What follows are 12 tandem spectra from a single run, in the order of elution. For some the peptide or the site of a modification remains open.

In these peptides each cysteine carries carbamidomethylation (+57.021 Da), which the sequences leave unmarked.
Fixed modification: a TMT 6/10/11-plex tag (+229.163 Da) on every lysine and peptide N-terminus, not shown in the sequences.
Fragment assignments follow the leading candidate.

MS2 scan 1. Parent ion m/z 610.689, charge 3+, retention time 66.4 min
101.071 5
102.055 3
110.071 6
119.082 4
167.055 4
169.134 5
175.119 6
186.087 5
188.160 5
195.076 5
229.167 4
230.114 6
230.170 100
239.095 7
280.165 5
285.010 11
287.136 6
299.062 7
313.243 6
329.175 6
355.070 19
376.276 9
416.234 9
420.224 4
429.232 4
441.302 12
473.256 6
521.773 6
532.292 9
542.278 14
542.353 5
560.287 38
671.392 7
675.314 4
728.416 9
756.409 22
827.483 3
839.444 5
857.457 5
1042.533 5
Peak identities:
- y1 +R, 175.119
- b4, 560.287
- b5 +D, 675.314
- b9^2, 671.392
- b11^2 +GG, 728.416
- b4-H2O, 542.278
- a4, 532.292
- immonium E, 102.055
- tag ion, 230.170
Matches:
- ESGGDLVKPGGSLR (confidence 60%)

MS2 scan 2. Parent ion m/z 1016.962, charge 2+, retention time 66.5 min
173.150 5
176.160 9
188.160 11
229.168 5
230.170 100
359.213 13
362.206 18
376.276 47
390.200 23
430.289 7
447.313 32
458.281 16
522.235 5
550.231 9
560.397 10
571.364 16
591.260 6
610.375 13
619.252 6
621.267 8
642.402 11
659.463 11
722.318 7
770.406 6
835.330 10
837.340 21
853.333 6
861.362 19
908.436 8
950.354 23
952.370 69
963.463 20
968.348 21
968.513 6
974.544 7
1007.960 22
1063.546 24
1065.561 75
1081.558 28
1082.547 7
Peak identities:
- y1 +K, 376.276
- y2 +A, 447.313
- y3 +Y, 610.375
- y4 +C, 770.406
- y6 +PT, 968.513
- y7 +P(ox), 1081.558
- b1 +C, 390.200
- b2 +C, 550.231
- b3 +A, 621.267
- b4 +T, 722.318
- b5 +D, 837.340
- b6 +D, 952.370
- y2-NH3, 430.289
- y7-H2O, 1063.546
- a1, 362.206
- a2, 522.235
- precursor-H2O^2, 1007.960
- tag ion, 230.170
Matches:
- CCATDDP(ox)PTCYAK (confidence 65%)
- CCATDDPP(ox)TCYAK (confidence 5%)
Positional isomers that this scan does not fully resolve.

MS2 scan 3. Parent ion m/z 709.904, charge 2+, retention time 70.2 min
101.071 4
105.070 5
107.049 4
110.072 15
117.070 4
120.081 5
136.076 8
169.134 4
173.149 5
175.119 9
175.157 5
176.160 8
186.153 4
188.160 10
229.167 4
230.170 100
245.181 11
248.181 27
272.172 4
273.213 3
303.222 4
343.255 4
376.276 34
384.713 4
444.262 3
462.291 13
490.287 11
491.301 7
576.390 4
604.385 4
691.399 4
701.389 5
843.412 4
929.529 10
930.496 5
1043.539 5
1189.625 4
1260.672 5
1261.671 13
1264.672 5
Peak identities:
- y1 +K, 376.276
- y2 +D, 491.301
- y3 +L, 604.385
- y6 +PNN, 929.529
- b2 +PY, 490.287
- b4 +PN, 701.389
- b7 +NLD, 1043.539
- a2, 462.291
- immonium Y, 136.076
- tag ion, 230.170
Matches:
- PYPNNLDK (confidence 99%)
PTMs: only the fixed ones
Molecular formula: C59[13C]8H105N13[15N]2O18
Residues whose order the peaks leave open: P1-Y2, P3-N4

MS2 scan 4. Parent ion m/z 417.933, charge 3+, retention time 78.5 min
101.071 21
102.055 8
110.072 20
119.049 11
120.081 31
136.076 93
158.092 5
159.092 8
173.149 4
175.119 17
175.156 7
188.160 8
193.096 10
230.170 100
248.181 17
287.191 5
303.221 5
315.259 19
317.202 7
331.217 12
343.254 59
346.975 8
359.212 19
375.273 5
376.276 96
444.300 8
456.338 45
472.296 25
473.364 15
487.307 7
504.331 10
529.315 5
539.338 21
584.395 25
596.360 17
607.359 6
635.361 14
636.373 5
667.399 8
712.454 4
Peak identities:
- y1 +K, 376.276
- y2 +Y, 539.338
- y3 +G, 596.360
- y4 +A, 667.399
- b1 +L, 343.254
- b2 +L, 456.338
- b3 +Q, 584.395
- b5 +AG, 712.454
- a1, 315.259
- immonium Q, 101.071
- immonium Y, 136.076
- tag ion, 230.170
Matches:
- LLQAGYK at M+1 (confidence 99%)
PTMs: only the fixed ones
Molecular formula: C53[13C]8H101N11[15N]2O14
Residues whose order the peaks leave open: none

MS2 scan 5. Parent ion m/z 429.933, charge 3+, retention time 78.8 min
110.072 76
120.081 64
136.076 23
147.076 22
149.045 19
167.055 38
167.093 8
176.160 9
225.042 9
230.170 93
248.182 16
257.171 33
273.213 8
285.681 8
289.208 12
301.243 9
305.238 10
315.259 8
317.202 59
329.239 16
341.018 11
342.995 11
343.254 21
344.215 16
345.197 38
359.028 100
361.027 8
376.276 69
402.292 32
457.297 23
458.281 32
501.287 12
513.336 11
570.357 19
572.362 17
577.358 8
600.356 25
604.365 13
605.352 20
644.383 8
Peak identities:
- y1 +K, 376.276
- y2 +H, 513.336
- y2^2, 257.171
- y3 +G, 570.357
- y3^2, 285.681
- b1 +N(deam), 345.197
- b2 +L, 458.281
- b3 +F, 605.352
- a1, 317.202
- a3, 577.358
- immonium H, 110.072
- immonium F, 120.081
- tag ion, 230.170
Matches:
- N(deam)LFLGHK (confidence 98%)
PTMs: deamidation on N1
Molecular formula: C55[13C]8H100N12[15N]2O14
Residues whose order the peaks leave open: none

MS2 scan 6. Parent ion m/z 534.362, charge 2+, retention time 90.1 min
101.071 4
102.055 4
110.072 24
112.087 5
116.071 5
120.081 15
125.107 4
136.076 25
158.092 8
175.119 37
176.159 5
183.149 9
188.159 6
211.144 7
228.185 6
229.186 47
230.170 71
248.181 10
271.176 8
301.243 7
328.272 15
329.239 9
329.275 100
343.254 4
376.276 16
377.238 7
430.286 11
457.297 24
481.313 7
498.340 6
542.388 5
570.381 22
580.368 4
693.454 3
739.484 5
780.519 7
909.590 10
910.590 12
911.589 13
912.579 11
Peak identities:
- y1 +R, 175.119
- y4 +PIL, 498.340
- y6 +QI, 739.484
- b1 +V, 329.239
- b2 +Q, 457.297
- b3 +I, 570.381
- b5 +PI, 780.519
- y1-NH3, 158.092
- y2-NH3, 271.176
- y4-NH3, 481.313
- a1, 301.243
- a3, 542.388
- immonium Q, 101.071
- immonium R-NH3, 112.087
- tag ion, 230.170
Matches:
- VQIPILR (confidence 98%)
PTMs: only the fixed ones
Molecular formula: C47[13C]4H91N12[15N]O11
Residues whose order the peaks leave open: P4-I5

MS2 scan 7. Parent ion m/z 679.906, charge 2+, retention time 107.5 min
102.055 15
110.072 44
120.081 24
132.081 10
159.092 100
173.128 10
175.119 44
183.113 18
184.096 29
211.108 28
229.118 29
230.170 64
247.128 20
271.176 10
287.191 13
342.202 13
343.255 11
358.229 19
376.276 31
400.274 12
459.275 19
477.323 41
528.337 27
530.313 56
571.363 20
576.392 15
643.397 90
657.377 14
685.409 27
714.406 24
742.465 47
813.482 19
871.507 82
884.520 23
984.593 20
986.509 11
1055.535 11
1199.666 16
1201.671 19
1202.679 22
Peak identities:
- y1 +R, 175.119
- b1 +G, 287.191
- b2 +L, 400.274
- b3 +Q, 528.337
- b4 +W, 714.406
- b5 +V, 813.482
- b6 +A, 884.520
- y2-NH3, 271.176
- immonium W, 159.092
- tag ion, 230.170
Matches:
- GLQWVAWIR at M+1 (confidence 99%)
PTMs: only the fixed ones
Molecular formula: C63[13C]4H101N16[15N]O13
Residues whose order the peaks leave open: W7-I8

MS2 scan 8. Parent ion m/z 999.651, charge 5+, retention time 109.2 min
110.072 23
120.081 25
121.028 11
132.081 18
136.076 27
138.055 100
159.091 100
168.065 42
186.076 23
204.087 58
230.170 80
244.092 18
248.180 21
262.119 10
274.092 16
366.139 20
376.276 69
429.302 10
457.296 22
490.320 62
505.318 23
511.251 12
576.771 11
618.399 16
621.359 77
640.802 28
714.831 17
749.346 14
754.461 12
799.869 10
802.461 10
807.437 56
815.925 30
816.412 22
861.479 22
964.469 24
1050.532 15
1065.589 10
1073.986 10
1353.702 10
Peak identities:
- y1 +K, 376.276
- y2 +N, 490.320
- y3 +M, 621.359
- y4 +W, 807.437
- y6 +GW, 1050.532
- b6, 964.469
- b7^2 +G, 511.251
- b8^2 +M, 576.771
- b9^2 +Q, 640.802
- b11-NH3^2, 749.346
- b12-NH3^2, 799.869
- int(QD), 244.092
- immonium H, 110.072
- immonium F, 120.081
- immonium Y, 136.076
- immonium W, 159.091
- tag ion, 230.170
Matches:
- FFTSHN(deam)GMQFSTWDNDNDKYEGNCAEQDGSGWWMNK at M+2 (confidence 90%)
PTMs: deamidation on N6
Molecular formula: C210[13C]12H310N53[15N]3O70S3
Residues whose order the peaks leave open: F1-N6, F10-S30, G31-W32

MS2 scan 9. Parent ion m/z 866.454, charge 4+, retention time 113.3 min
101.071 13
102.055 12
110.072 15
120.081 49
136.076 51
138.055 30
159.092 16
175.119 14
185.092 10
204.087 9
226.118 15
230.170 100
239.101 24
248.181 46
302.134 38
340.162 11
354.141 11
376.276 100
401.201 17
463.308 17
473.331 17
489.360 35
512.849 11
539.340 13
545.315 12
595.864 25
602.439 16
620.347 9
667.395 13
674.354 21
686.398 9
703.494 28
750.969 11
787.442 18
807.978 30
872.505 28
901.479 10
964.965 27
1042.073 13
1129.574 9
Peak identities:
- y1 +K, 376.276
- y2 +L, 489.360
- y3 +L, 602.439
- y4 +T, 703.494
- b3 +SID, 545.315
- b4 +E, 674.354
- b5 +L, 787.442
- b6 +N, 901.479
- b8 +NN, 1129.574
- immonium Q, 101.071
- immonium E, 102.055
- immonium F, 120.081
- immonium Y, 136.076
- tag ion, 230.170
Matches:
- SIDELNNNVESVSQSSSSTFQ(deam)YITLLK (confidence 30%)
- SIDELNNNVESVSQ(deam)SSSSTFQYITLLK (confidence 30%)
- SIDELNNNVESVSQSSSSTFQYITLLK at M+1 (confidence 10%)
- SIDELNNN(deam)VESVSQSSSSTFQYITLLK (confidence 10%)
Deamidation and a 13C precursor both add about 1 Da.

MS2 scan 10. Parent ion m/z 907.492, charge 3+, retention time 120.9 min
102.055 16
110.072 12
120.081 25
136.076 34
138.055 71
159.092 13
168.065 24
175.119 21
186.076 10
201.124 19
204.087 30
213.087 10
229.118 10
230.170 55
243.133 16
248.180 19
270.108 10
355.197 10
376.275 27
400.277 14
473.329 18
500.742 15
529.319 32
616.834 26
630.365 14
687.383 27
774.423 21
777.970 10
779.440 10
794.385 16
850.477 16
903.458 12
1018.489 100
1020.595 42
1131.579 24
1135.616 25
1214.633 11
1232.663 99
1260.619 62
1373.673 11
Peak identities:
- y1 +R, 175.119
- y7, 779.440
- y8 +A, 850.477
- y10 +GL, 1020.595
- y11 +N(deam), 1135.616
- y12 +P, 1232.663
- y12^2, 616.834
- b2 +GI, 400.277
- b3 +E, 529.319
- b4 +T, 630.365
- b5 +G, 687.383
- b6 +S, 774.423
- b7 +E, 903.458
- b8 +D, 1018.489
- b9 +L, 1131.579
- b10 +E, 1260.619
- y12-H2O, 1214.633
- int(IS), 201.124
- int(PN(deam)), 213.087
- int(DL), 229.118
- int(IE), 243.133
- int(PN(deam)G), 270.108
- immonium E, 102.055
- immonium F, 120.081
- tag ion, 230.170
Matches:
- GIETGSEDLEILPN(deam)GLAFISSGLR at M+2 (confidence 90%)
PTMs: deamidation on N14
Molecular formula: C117[13C]4H197N28[15N]O41
Residues whose order the peaks leave open: G1-I2, G15-L16, F18-L23

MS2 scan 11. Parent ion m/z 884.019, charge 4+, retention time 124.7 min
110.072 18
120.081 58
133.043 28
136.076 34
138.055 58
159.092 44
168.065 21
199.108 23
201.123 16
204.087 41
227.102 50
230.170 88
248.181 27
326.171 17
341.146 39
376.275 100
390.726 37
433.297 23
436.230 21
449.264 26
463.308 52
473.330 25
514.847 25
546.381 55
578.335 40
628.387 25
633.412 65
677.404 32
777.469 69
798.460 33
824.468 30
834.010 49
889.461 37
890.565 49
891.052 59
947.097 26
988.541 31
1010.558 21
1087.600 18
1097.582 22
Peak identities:
- y1 +K, 376.275
- y3 +GL, 546.381
- y4 +S, 633.412
- b5^2, 514.847
- b10^2, 777.469
- b11^2 +L, 834.010
- b13^2 +LL, 947.097
- immonium C(cam), 133.043
- tag ion, 230.170
Matches:
- LSLQKPALEDLLLGSNASLTCTLSGLK at M+3 (confidence 55%)
- LSLQKPALEDLLLGSN(deam)ASLTCTLSGLK at M+2 (confidence 35%)
Deamidation and a 13C precursor both add about 1 Da.

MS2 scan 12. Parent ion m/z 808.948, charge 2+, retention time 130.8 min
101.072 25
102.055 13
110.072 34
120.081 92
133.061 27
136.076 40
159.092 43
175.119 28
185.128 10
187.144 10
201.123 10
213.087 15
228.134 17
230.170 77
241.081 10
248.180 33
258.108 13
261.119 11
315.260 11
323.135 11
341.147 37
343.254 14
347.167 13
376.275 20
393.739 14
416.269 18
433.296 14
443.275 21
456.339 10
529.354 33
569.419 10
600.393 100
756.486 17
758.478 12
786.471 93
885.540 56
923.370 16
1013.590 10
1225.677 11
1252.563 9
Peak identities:
- y1 +N, 133.061
- y3 +AG, 261.119
- b2 +SV, 416.269
- b3 +L, 529.354
- b4 +A, 600.393
- b5 +W, 786.471
- b6 +V, 885.540
- b7 +Q, 1013.590
- b9-H2O, 1225.677
- a5, 758.478
- immonium Q, 101.072
- immonium E, 102.055
- immonium W, 159.092
- tag ion, 230.170
Matches:
- SVLAWVQETIAGN (confidence 99%)
PTMs: only the fixed ones
Molecular formula: C70[13C]4H118N17[15N]O22
Specificity: one end was not made by the enzyme
Residues whose order the peaks leave open: S1-V2, E8-I10, A11-G12

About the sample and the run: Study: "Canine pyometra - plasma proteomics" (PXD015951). Material from Canis lupus familiaris was analysed. Plasma proteome profiles of dogs with pyometra, a uterine inflammatory disease from secondary bacterial infection, were compared with clinically healthy dogs. Six healthy and six affected bitches were analysed with TMT sixplex labelling, with a pooled internal standard in each set. Lithium-heparin plasma; BCA, reduction (DTT), alkylation (IAA), acetone precipitation, trypsin digestion; TMT sixplex labelling with pooled internal standard at 126; nanoLC C18 50 cm, 120 min gradient; Q Exactive Plus DDA Top8 positive mode, HCD. Conditions of this sample: material: blood plasma. The digesting enzyme was trypsin. Which instrument? Q Exactive Plus.